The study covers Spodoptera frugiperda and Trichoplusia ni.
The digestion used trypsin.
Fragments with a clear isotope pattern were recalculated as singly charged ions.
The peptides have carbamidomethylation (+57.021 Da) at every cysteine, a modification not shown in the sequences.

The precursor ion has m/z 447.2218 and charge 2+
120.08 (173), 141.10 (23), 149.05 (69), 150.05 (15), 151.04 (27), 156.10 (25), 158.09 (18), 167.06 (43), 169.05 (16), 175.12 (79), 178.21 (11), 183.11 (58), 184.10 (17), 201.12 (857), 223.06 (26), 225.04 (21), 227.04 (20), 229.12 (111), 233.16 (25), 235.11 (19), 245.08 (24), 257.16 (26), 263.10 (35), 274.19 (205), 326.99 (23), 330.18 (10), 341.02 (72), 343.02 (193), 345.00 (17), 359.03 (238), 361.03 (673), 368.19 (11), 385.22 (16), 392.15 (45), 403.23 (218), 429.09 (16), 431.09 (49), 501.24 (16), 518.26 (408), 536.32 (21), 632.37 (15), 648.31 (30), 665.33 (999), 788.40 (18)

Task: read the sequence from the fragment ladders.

The precursor ion (m/z 447.2218, charge 2+) has a neutral mass of 892.429 Da.

y ions: C-terminus first, starting mass water plus a proton (19.018):
y1 175.12: +156.10 = R
y2 274.19: +99.07 = V
y3 403.23: +129.04 = E
y4 518.26: +115.03 = D
y5 665.33: +147.07 = F
Spacing between the final y ion and MH+: 228.11 = tentatively D + L/I, or E + V, or M + P, order unknown

Combined: [gap 228.11]FDEVR. These steps give only the mass of each gap.

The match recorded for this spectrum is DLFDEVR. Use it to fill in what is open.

228.11: DL, 228.111 by calculation
Its calculated mass is 892.429 Da, and the precursor gives 892.429.

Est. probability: 98%
Annotated peaks:
665.33: y5
201.12: a2
518.26: y4
403.23: y3
274.19: y2
120.08: imm(F)
229.12: b2
175.12: y1
392.15: internal FDE
263.10: internal FD
257.16: y2-NH3
245.08: internal DE
235.11: internal FD-CO
158.09: y1-NH3
385.22: y3-H2O
501.24: y4-NH3